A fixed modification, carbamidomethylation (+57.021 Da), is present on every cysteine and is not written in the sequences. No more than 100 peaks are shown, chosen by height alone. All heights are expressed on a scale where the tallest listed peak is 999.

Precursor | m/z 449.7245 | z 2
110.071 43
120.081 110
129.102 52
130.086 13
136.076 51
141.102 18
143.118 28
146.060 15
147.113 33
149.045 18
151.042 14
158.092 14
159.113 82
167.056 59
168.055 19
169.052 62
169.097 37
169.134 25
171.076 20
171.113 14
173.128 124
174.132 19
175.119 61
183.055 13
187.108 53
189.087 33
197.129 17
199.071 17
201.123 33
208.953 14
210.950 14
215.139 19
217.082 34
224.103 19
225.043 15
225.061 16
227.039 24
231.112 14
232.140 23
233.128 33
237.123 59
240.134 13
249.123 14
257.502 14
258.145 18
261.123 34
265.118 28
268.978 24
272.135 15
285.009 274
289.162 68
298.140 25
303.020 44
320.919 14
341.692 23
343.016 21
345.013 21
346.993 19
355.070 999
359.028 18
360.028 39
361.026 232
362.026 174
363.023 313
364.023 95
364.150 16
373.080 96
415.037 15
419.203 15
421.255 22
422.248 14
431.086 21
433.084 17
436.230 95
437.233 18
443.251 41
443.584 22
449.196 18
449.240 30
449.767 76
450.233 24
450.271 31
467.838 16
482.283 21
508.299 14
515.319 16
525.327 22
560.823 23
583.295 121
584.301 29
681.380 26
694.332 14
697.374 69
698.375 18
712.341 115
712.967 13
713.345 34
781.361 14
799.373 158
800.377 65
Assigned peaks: 175.119 y1 | 232.140 y2 | 289.162 y3 | 436.230 y4 | 583.295 y5 | 712.341 y6 | 799.373 y7 | 187.108 b2 | 158.092 y1-NH3 | 272.135 y3-NH3 | 419.203 y4-NH3 | 694.332 y6-H2O | 781.361 y7-H2O | 169.097 b2-H2O | 298.140 b3-H2O | 159.113 a2 | 364.150 int SEF | 120.081 imm(F) | 437.233 y4 M+1 | 584.301 y5 M+1 | 713.345 y6 M+1 | 800.377 y7 M+1
Likeliest peptide: VSEFFGGR (0.99)
Modified residues: none | Formula: C41H59N11O12 | Calculated mass: 897.4345 Da | Precursor error: -0.0 ppm | Share of listed intensity explained: 22% | Backbone bonds with an ion: 7 of 7 | Protein: non-chaperonin molecular chaperone ATPase (A0A0F7ST05) | Protein positions: 354-361 | Taxon: Phaffia rhodozyma | Precursor neutral mass: 897.434 Da | Residues the ladder does not order: none

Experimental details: The sample was sourced from Phaffia rhodozyma. Sample conditions: strain: CBS 6938; genotype: wild type; material: cells; time: 12 h culture; extract: K-ε-GG ubiquitin remnant peptide enrichment. Digestion enzyme: trypsin. Data were collected with HCD fragmentation on Q Exactive HF-X.